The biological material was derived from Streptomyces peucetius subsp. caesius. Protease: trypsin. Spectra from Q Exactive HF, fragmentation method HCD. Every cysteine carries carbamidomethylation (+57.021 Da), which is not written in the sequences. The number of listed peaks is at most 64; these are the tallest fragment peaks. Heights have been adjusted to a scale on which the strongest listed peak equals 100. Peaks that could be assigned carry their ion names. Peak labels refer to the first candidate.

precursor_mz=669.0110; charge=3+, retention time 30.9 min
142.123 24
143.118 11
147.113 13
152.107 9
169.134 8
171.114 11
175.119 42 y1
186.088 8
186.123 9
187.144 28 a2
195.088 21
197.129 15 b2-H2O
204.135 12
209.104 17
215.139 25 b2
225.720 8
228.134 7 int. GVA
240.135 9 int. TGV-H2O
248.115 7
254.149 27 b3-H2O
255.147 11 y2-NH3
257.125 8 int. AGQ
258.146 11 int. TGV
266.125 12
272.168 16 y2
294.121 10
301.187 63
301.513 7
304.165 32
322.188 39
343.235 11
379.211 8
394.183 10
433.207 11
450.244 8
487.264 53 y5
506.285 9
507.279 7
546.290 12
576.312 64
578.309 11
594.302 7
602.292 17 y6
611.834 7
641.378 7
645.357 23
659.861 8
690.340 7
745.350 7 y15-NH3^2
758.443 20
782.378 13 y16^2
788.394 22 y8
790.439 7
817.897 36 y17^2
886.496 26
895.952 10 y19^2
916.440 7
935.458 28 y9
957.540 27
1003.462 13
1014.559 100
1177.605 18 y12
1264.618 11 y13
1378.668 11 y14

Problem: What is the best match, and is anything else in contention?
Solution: LTGVAGQNSGGKFSVDGGTPR (prob. 0.99)

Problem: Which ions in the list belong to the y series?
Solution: y1, y2, y5, y6, y8, y9, y12, y13, y14, y16, y17 and y19.

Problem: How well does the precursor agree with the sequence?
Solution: theoretical_mz=669.0081; error=+4.3 ppm.